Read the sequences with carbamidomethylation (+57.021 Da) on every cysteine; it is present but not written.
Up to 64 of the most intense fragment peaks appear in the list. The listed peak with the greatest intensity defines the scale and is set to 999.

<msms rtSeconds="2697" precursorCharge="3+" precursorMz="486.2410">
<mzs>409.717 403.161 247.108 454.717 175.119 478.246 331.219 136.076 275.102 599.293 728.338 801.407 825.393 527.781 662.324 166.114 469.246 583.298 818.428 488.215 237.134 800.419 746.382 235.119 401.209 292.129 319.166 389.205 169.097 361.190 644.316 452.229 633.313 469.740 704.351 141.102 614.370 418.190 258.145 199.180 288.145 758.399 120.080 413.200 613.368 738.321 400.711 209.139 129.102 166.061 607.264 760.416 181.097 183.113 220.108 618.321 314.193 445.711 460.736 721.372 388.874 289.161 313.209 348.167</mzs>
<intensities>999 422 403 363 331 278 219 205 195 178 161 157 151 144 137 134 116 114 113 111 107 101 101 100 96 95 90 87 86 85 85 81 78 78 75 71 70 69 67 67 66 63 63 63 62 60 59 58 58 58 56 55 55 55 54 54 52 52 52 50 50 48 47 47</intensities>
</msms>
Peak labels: 175.119 -> y1 +R, 331.219 -> y2 +R, 166.114 -> y2(2+), 721.372 -> y6, 361.190 -> y6(2+), 818.428 -> y7 +P, 409.717 -> y7(2+), 478.246 -> y8(2+) +H, 527.781 -> y9(2+) +V, 275.102 -> b2 +[-17.0265]-QY, 403.161 -> b3 +Q, 313.209 -> y2-H2O, 314.193 -> y2-NH3, 633.313 -> y5-NH3, 704.351 -> y6-NH3, 800.419 -> y7-H2O, 801.407 -> y7-NH3, 400.711 -> y7-H2O(2+), 469.246 -> y8-H2O(2+), 583.298 -> y10-NH3(2+), 247.108 -> a2, 141.102 -> internal PA-CO, 169.097 -> internal PA, 209.139 -> internal VH-CO, 235.119 -> internal HP, 237.134 -> internal VH, 292.129 -> internal YQ, 488.215 -> internal PAFGD, 644.316 -> internal PAFGDR, 120.080 -> immonium F, 136.076 -> immonium Y
Proposed peptide: [-17.0265]-QYQVHPAFGDRR
Assignment confidence: firm
PTMs: cyclisation to pyroglutamate on the N-terminus
Theoretical neutral mass: 1455.7007 Da
Error: +0.3 ppm
Share of listed intensity explained: 65%
Cleavages seen: 7 of 11
Protein match: Proline dehydrogenase 1, mitochondrial (Prodh, Q9WU79)
Probable co-eluting peptide: M[+15.9949]PEFYNR, 2+, precursor 486.72. Ions: 289.161 -> y2, 452.229 -> y3, 599.293 -> y4, 728.338 -> y5, 825.393 -> y6

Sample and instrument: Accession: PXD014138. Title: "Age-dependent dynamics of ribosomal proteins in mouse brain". Derived from Mus musculus. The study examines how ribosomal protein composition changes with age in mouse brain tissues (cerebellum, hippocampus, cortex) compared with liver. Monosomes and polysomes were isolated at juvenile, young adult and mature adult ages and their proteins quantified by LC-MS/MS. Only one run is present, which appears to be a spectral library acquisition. Sample conditions: strain: CD-1 IGS. Cleavage enzyme: trypsin. Data were collected on Orbitrap Fusion.